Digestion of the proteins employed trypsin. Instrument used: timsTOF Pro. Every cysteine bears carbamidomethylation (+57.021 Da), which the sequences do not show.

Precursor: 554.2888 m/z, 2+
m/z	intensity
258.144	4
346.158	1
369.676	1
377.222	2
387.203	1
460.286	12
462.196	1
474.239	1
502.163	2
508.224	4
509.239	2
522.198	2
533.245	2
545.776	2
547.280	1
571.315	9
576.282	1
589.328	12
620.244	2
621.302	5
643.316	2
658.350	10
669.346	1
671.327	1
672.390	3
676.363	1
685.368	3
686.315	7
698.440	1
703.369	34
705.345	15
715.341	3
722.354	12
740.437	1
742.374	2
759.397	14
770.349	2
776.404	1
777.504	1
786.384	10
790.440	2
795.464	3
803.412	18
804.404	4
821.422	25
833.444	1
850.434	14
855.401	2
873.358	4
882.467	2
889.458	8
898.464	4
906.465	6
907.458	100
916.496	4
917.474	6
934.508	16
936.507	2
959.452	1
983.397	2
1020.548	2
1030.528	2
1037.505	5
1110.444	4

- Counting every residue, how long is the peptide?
  10 residues.

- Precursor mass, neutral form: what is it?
  1106.563 Da, the result of (m/z minus 1.00728) times 2.

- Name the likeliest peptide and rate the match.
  {"SLGFNEATIR": 0.99}

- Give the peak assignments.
  460.286 [y4] | 589.328 [y5] | 703.369 [y6] | 850.434 [y7] | 907.458 [y8] | 1020.548 [y9] | 258.144 [b3] | 571.315 [y5-H2O] | 685.368 [y6-H2O] | 889.458 [y8-H2O] | 387.203 [b4-H2O] | 545.776 [precursor-NH3++] | 462.196 [int(FNEA)]

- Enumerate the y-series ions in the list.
  y4, y5, y6, y7, y8 and y9.

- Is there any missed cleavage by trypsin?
  No, none.

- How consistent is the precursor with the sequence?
  The theoretical m/z is 554.2933, which gives an error of -8.1 ppm.

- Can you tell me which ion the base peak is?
  m/z 907.458 corresponds to y8, i.e. the last 8 residues (GFNEATIR), charge 1+.